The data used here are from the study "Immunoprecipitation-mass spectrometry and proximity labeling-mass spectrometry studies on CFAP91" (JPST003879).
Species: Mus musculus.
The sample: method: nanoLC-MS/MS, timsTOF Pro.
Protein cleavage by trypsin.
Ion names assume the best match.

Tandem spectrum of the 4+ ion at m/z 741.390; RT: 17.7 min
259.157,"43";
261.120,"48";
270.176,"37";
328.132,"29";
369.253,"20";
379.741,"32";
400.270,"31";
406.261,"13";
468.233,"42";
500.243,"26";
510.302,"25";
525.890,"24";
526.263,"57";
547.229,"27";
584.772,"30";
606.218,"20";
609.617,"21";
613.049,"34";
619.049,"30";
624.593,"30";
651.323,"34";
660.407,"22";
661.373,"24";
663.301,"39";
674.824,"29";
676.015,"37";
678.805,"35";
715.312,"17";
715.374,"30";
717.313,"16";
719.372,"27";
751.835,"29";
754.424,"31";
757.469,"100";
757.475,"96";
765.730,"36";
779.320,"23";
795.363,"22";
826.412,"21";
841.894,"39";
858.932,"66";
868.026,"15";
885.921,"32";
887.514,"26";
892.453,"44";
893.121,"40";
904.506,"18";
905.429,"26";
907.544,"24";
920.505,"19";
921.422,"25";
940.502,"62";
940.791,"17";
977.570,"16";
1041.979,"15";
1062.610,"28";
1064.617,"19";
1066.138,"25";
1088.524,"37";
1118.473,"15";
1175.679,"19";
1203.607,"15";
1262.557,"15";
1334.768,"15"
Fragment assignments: y3 400.270, y5 660.407, y6 757.469, y9 1062.610, y10 1175.679, y14(2+) 754.424, y18(2+) 940.502, b2 270.176, b3 369.253, b7 920.505, b15(2+) 858.932, y7-NH3 887.514, b12-H2O(2+) 719.372
First choice: (+57.02)-LVVWDIHYPSSTSSSAISAFPFIKPR - very low, 35%